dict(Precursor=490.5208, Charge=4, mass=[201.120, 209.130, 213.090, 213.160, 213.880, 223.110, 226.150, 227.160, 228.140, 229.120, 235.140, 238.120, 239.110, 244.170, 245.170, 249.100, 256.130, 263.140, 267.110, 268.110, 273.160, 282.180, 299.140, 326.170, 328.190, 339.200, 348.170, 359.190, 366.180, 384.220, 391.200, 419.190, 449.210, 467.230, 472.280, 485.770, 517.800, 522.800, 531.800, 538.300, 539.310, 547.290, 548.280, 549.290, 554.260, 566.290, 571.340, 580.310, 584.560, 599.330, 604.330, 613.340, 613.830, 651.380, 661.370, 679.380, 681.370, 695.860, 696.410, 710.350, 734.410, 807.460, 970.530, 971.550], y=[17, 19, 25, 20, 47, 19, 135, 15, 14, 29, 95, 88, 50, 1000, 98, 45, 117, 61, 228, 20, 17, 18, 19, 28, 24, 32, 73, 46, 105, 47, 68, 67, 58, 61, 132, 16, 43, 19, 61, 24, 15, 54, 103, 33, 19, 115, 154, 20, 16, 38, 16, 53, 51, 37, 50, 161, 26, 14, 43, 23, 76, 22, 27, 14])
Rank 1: HEVTVLKPSAYYVLDPK (high, 99%)
Precursor mass error: +1.4 ppm
Share of listed intensity explained: 71%
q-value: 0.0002
Peptide ends: one end was not made by the enzyme
Marked peaks:
int DP 213.090
int VL 213.160
int EV 229.120
int PSA-H2O 238.120
a2 239.110
y2 244.170
b2-H2O 249.100
int PSA 256.130
int YV 263.140
b2 267.110
int LDP 326.170
int VLD 328.190
b3-H2O 348.170
y3 359.190
b3 366.180
b4-H2O 449.210
b4 467.230
y4 472.280
b10-H2O^2 522.800
b10^2 531.800
a5 538.300
b5-H2O 548.280
b5 566.290
y5 571.340
b11-H2O^2 604.330
b11^2 613.340
b6-H2O 661.370
b6 679.380
y6 734.410
b7 807.460

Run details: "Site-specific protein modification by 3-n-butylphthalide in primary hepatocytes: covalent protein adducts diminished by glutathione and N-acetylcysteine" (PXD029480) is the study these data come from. This sample is of Rattus norvegicus origin. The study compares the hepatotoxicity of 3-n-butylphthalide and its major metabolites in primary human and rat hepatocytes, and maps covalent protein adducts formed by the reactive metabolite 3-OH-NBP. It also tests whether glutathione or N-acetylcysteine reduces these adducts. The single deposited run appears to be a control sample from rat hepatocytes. Proteins were digested with trypsin. Instrument = Q Exactive HF-X.